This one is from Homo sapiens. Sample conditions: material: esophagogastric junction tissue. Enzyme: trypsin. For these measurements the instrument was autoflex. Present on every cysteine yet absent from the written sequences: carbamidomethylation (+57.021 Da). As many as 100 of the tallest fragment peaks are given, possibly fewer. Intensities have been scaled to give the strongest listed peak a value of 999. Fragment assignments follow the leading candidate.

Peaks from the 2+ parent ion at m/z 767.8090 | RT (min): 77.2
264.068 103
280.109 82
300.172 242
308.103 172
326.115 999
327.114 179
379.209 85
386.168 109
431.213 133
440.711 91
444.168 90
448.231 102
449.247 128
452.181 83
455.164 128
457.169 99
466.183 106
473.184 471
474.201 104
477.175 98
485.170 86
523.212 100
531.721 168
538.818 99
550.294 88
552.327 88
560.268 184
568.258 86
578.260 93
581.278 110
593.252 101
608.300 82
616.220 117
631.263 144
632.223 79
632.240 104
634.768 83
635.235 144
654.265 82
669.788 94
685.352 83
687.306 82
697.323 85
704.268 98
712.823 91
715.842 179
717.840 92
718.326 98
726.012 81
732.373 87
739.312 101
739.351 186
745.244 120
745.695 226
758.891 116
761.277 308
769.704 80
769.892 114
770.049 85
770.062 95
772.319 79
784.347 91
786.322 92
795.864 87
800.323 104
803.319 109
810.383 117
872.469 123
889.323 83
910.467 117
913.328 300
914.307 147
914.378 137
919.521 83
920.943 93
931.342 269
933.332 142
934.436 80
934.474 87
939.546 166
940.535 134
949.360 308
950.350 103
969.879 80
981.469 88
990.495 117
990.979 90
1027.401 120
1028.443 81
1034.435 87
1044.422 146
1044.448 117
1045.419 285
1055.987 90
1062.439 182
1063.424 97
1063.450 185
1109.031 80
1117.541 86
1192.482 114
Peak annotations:
  326.115 y2 +CF
  473.184 y3 +F
  687.306 y5 +TL
  632.240 b6
  761.277 b7 +E
  949.360 b9 +ST
  1062.439 b10 +L
  568.258 y4-H2O
  931.342 b9-H2O
  1044.422 b10-H2O
  1045.419 b10-NH3
  1192.482 b11-NH3
  431.213 internal ESTL
  444.168 internal NAEE
  1063.450 b10+i
Matches:
1. MEGNAEESTLFCF (99%)
PTMs: only the fixed ones | Precursor mass error: -5.3 ppm | Matched intensity: 28% | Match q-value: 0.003 | Source protein: Clathrin heavy chain 1 (CLTC, Q00610) | Measured neutral mass: 1533.603 Da | Cleavage: one end was not made by the enzyme